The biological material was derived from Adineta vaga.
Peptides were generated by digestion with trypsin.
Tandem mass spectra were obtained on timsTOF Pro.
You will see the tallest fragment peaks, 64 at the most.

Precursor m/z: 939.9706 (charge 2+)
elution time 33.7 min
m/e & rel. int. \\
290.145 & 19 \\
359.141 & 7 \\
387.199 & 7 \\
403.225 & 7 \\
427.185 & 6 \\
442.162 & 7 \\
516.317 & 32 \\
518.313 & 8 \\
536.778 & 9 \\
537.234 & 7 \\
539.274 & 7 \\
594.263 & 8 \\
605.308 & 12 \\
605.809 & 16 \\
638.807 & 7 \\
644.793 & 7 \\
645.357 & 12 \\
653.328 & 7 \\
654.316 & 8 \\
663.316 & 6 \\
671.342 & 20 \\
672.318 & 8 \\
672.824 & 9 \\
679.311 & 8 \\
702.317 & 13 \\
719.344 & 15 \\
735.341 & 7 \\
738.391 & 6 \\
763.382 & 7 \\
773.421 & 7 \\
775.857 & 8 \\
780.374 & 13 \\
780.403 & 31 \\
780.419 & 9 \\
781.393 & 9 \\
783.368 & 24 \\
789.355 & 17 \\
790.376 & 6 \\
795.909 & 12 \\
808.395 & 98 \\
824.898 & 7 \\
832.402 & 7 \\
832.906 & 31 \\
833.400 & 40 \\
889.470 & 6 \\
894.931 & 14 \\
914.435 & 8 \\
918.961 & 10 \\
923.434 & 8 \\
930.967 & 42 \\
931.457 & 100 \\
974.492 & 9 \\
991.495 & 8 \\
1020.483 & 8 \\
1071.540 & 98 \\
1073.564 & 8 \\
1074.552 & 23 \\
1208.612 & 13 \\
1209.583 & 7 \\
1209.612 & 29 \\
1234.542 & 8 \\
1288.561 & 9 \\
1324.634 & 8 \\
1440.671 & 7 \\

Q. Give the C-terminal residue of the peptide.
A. Arginine, R.

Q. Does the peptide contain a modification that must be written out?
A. Nope.

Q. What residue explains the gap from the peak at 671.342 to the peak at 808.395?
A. It works out to 137.053, which fits histidine (H) (residue mass 137.059).

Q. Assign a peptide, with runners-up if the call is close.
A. TLVQNDHPNSQEILDR
Estimated probability: 0.99

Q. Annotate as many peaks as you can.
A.
931.457 → precursor-17^2+
808.395 → b7
1071.540 → y9
930.967 → precursor-18^2+
833.400 → y14^2+ M+1
516.317 → y4
780.403 → a7
832.906 → y14^2+
783.368 → y13^2+
671.342 → b6
290.145 → y2
719.344 → y12^2+
1208.612 → y10
645.357 → y5
974.492 → y8
654.316 → b6-17
773.421 → y6
403.225 → y3
653.328 → b6-18
539.274 → b5-17
790.376 → b7-18

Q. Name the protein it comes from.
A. Spectrin beta chain (EDS130_LOCUS7633, A0A813WL55, Adineta ricciae), residues 946 to 961; it is shared, with other genes numbering 21.